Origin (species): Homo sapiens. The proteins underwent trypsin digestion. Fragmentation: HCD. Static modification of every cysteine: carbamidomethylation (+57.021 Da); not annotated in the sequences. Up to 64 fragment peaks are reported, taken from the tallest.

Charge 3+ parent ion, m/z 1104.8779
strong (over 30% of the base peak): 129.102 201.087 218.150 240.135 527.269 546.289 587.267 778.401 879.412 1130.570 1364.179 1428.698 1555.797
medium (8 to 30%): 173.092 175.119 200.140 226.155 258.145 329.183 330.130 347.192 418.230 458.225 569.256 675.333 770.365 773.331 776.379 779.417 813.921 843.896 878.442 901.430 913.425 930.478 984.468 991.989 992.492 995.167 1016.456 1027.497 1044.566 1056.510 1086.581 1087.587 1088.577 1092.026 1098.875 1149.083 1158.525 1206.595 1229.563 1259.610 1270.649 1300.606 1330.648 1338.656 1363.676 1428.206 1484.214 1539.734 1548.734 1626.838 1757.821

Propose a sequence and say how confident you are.
1. AEEKEGEKDAAAAKEEAPKAEPEKTEGAAEAK, very strong

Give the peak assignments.
ion	m/z
y1-H2O	129.102
a2	173.092
y2-H2O	200.140
b2	201.087
y2	218.150
PK internal	226.155
EK-H2O internal	240.135
EK internal	258.145
y3-H2O	329.183
b3	330.130
y3	347.192
y4	418.230
b4	458.225
y6	546.289
b5-H2O	569.256
b5	587.267
y7	675.333
b15-H2O++	770.365
b7	773.331
y8	776.379
y15++	778.401
y16++	813.921
b16++	843.896
y17++	878.442
b17++	879.412
b8	901.430
b19++	991.989
b19++ isotope	992.492
y29+++	995.167
b9	1016.456
b20++	1027.497
b21++	1092.026
parent-H2O+++	1098.875
y11	1130.570
y23++	1149.083
b11	1158.525
y24++	1206.595
b12	1229.563
y12	1259.610
y25++	1270.649
b13	1300.606
y13	1330.648
y27++	1363.676
y27++ isotope	1364.179
y28++	1428.206
b14	1428.698
b15-H2O	1539.734
y15	1555.797
y16	1626.838
b17	1757.821